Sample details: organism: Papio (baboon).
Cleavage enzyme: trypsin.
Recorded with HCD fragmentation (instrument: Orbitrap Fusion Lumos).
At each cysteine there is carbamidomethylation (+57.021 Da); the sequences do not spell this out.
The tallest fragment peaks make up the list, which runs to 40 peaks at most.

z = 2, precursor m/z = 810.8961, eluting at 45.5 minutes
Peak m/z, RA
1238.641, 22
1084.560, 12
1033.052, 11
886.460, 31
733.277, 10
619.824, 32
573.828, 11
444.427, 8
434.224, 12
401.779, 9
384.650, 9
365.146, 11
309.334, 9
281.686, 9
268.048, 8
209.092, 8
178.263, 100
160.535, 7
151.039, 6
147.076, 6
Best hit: [-17.0265]-QPSSPGPTPQNLSEAK
Est. probability: 0.90
Alternatives: none close
Mods: cyclisation to pyroglutamate on the N-terminus
Formula: C69H109N19O26
Share of listed intensity explained: 39%
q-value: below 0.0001
Precursor neutral mass: 1619.778 Da
Residues whose order the peaks leave open: Q1-P2, P5-G6, P7-T8, P9-L12, S13-K16
Peak labels: 209.092: b2, 365.146: b4-18, 434.224: y4, 619.824: y12^2, 886.460: y8, 1084.560: y10, 1238.641: y12